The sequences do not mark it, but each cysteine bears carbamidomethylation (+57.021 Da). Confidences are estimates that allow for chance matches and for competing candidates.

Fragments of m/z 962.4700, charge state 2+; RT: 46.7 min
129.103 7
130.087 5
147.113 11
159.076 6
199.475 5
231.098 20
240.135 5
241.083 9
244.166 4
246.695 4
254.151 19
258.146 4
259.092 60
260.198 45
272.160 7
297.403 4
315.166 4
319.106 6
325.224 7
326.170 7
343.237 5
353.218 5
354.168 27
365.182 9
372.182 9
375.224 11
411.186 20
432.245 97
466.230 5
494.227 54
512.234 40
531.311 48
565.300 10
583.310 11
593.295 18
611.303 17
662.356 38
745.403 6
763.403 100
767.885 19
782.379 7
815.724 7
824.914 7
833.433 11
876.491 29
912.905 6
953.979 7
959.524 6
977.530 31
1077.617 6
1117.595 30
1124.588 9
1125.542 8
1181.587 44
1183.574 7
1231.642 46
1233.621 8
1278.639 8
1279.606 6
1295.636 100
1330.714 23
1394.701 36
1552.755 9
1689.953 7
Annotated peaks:
| m/z | ion |
|---|---|
| 129.103 | y1-18 |
| 130.087 | y1-17 |
| 147.113 | y1 |
| 159.076 | int(GT) |
| 231.098 | a2 |
| 240.135 | int(GTV-18) |
| 241.083 | b2-18 |
| 254.151 | int(LGT-18) |
| 258.146 | int(GTV) |
| 259.092 | b2 |
| 260.198 | y2 |
| 272.160 | int(LGT) |
| 315.166 | int(TVN) |
| 319.106 | int(NGM(+15.99)) |
| 354.168 | b3-18 |
| 372.182 | b3 |
| 375.224 | y3 |
| 411.186 | b4-18 |
| 432.245 | y4 |
| 512.234 | b5-18 |
| 531.311 | y5 |
| 611.303 | b6-18 |
| 662.356 | y6 |
| 763.403 | y7 |
| 767.885 | y15-18^2 |
| 782.379 | b8-18 |
| 824.914 | y16-17^2 |
| 833.433 | y16^2 |
| 876.491 | y8 |
| 959.524 | y9-18 |
| 977.530 | y9 |
| 1117.595 | y11-64 |
| 1181.587 | y11 |
| 1231.642 | y12-64 |
| 1295.636 | y12 |
| 1330.714 | y13-64 |
| 1394.701 | y13 |
| 1552.755 | y15 |
Top hit: EELGTVNGM(+15.99)TITMVGDLK [confident, 99%]
Molecular formula: C80H138N20O30S2 | Theoretical neutral mass: 1922.9329 Da | Share of listed intensity explained: 81% | Protein: Multifunctional protein CAD (CAD, P27708) | Neutral mass: 1922.925 Da

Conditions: Sample from Homo sapiens. Proteins were cut into peptides with trypsin. The experiment used HCD for fragmentation.